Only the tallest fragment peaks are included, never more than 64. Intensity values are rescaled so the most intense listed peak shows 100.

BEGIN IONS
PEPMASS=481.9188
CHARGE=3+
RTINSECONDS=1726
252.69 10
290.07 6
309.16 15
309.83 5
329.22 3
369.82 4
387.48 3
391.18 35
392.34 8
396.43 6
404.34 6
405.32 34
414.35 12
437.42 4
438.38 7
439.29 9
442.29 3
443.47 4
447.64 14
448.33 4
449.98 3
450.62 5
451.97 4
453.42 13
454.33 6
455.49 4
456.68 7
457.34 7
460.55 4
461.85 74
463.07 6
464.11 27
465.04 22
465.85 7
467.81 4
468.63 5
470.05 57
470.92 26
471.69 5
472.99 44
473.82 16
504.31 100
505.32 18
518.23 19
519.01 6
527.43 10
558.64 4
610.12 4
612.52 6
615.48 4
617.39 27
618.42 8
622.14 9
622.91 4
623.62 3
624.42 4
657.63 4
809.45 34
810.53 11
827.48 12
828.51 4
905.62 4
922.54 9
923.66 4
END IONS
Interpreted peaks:
- 504.31: y4+
- 461.85: b9-H2O++
- 391.18: y3+
- 809.45: b8-H2O+
- 405.32: b8-H2O++
- 617.39: y5+
- 518.23: b10-H2O++
- 505.32: y4+ iso1
- 309.16: y5++
- 827.48: b8+
- 414.35: b8++
- 810.53: b8-H2O+ iso1
- 527.43: b10++
- 252.69: y4++
- 922.54: b9-H2O+
- 439.29: y12+++
- 618.42: y5+ iso1
- 392.34: y3+ iso1
- 290.07: y2+
- 828.51: b8+ iso1
- 923.66: b9-H2O+ iso1
- 329.22: b3+
Best hit: EAKPSENAILTDR
Assignment confidence: 99%
Chemical formula: C60H102N18O23
Calculated mass: 1442.7365 Da
Mass error: -1.3 ppm
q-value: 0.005
Taxon: Butyrivibrio fibrisolvens
Precursor neutral mass: 1442.735 Da
Order taken from the database: A2-K3, P4-A8, D12-R13

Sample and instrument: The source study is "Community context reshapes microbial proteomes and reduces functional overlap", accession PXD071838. Cleavage enzyme: trypsin. Peptides were fragmented with CID. Low-resolution MS/MS; allow 0.5 m/z on fragment masses.